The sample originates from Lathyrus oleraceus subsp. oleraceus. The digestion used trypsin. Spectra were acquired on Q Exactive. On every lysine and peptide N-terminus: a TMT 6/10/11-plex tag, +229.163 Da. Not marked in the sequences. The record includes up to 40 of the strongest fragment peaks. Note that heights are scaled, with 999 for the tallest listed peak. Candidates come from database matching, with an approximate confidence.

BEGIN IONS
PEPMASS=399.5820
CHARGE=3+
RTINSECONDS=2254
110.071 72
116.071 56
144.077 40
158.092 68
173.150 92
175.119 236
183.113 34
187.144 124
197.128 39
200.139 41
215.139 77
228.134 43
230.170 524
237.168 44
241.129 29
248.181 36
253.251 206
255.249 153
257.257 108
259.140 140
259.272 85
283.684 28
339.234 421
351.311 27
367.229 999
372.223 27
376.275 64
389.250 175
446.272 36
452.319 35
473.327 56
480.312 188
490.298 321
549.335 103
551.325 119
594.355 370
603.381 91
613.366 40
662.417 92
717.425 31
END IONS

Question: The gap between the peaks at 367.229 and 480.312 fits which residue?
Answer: Gap of 113.083 observed, consistent with residue mass 113.084 for leucine or isoleucine (L/I).

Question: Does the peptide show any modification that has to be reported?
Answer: No modification to report.

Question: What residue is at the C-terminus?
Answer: It is arginine (R).

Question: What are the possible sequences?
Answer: HLNITLTR, confident

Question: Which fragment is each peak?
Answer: 110.071 is Imm-H, 158.092 is y1-NH3, 175.119 is y1, 187.144 is internal IT-CO, 197.128 is internal IT-H2O, 200.139 is internal LN-CO, 215.139 is internal IT, 228.134 is internal LN, 230.170 is tag ion, 259.140 is y2-NH3, 339.234 is a1, 367.229 is b1, 372.223 is y3-NH3, 389.250 is y3, 452.319 is a2, 480.312 is b2, 490.298 is y4, 594.355 is b3, 603.381 is y5, 717.425 is y6